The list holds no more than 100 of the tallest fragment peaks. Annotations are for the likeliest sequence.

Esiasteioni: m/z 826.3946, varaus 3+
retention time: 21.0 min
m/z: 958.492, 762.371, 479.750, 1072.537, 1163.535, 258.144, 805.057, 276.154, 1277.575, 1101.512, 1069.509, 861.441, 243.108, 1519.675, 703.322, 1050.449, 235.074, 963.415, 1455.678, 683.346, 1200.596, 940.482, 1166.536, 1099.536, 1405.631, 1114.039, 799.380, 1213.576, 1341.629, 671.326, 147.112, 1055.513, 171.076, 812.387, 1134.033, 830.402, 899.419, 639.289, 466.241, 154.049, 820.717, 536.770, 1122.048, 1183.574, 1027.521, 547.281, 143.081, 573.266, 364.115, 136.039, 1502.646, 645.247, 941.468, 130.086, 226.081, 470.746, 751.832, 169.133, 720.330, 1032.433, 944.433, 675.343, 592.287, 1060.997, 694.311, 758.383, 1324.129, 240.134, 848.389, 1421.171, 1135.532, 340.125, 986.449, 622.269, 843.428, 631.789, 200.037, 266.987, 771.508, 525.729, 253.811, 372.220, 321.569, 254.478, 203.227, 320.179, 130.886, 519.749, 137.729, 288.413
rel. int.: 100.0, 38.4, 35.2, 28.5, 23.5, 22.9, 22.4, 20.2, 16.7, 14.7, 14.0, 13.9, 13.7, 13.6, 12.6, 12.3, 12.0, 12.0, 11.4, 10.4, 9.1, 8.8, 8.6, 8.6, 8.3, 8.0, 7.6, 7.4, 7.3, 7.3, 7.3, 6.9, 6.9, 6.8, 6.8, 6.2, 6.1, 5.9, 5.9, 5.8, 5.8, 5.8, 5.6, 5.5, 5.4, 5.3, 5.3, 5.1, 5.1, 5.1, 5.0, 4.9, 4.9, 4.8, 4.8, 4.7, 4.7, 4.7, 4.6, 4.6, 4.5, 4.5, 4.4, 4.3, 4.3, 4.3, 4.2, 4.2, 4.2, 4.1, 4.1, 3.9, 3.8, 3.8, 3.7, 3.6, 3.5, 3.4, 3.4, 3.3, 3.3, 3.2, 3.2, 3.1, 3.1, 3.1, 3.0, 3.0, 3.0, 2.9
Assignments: 147.112 y1 +K, 276.154 y2 +E, 547.281 y4 +RD, 675.343 y5 +Q, 762.371 y6 +S, 861.441 y7 +V, 958.492 y8 +P, 479.750 y8^2, 1072.537 y9 +N, 536.770 y9^2, 1200.596 y10 +Q, 1122.048 y19^2, 235.074 b2 +SM(ox), 364.115 b3 +E, 720.330 b6 +SLR, 848.389 b7 +Q, 963.415 b8 +D, 1050.449 b9 +S, 525.729 b9^2, 1163.535 b10 +L, 1277.575 b11 +N, 639.289 b11^2, 1405.631 b12 +Q, 703.322 b12^2, 1519.675 b13 +N, 1101.512 b19^2, 130.086 y1-NH3, 258.144 y2-H2O, 843.428 y7-H2O, 940.482 y8-H2O, 941.468 y8-NH3, 470.746 y8-H2O^2, 1055.513 y9-NH3, 1183.574 y10-NH3, 592.287 y10-NH3^2, 171.076 b2-CH4SO, 899.419 b8-CH4SO, 986.449 b9-CH4SO, 1032.433 b9-H2O, 1099.536 b10-CH4SO, 573.266 b10-H2O^2, 1213.576 b11-CH4SO, 1341.629 b12-CH4SO, 694.311 b12-H2O^2, 1455.678 b13-CH4SO, 1502.646 b13-NH3, 751.832 b13-NH3^2, 1135.532 a10, 805.057 p-CH4SO^3, 820.717 p-NH3^3, 243.108 internal NQ, 683.346 internal PVSQRD
Assignment: SM(ox)ESLRQDSLNQNPVSQRDEK 99%
Elemental formula: C98H165N33O40S
Calculated mass: 2476.1612 Da
Matched intensity: 77%
Cleavages seen: 16 of 20
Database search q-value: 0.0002
Species: Mus musculus

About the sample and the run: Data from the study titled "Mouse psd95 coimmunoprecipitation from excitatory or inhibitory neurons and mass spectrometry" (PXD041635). The sample analysed here came from Mus musculus. The study identifies PSD95-associated proteins in excitatory versus inhibitory neurons of mouse brain. A Cre-dependent PSD95-GFP knock-in was expressed in CaMKII-positive excitatory or vGAT-positive inhibitory neurons, and PSD95 complexes were pulled down with a GFP nanobody for proteomic analysis. The sample: genotype: PSD95-GFP knock-in, Cre in vGAT inhibitory neurons; neuron type: inhibitory; extract: GFP nanobody pull-down of PSD95 complexes. Digestion enzyme: trypsin. Instrument used: LTQ. Fragmentation used: HCD.